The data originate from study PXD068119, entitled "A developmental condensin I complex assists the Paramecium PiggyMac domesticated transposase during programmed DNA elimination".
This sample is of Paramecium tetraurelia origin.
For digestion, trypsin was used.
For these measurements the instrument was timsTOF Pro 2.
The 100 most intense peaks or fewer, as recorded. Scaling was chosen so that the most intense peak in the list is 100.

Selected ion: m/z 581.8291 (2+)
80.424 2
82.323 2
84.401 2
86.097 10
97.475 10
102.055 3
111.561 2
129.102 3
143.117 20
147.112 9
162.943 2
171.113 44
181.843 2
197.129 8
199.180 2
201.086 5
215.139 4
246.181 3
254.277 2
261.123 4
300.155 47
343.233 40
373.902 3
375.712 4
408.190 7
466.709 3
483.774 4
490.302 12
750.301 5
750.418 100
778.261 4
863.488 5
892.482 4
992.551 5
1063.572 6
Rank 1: VAEIPYFPVK
Estimated confidence: high, 99%
Modifications: none; Elemental formula: C58H87N11O14; Theoretical neutral mass: 1161.6434 Da; Observed mass: 1161.644 Da
Peak annotations: immonium L/I = 86.10, immonium E = 102.06, y(1)-H2O = 129.10, a(2) = 143.12, y(1) = 147.11, b(2) = 171.11, internal-PV = 197.13, internal-AE = 201.09, y(2) = 246.18, internal-PY = 261.12, b(3) = 300.16, y(3) = 343.23, y(6)(2+) = 375.71, internal-PYF = 408.19, y(4) = 490.30, y(6) = 750.42, y(8) = 992.55, y(9) = 1063.57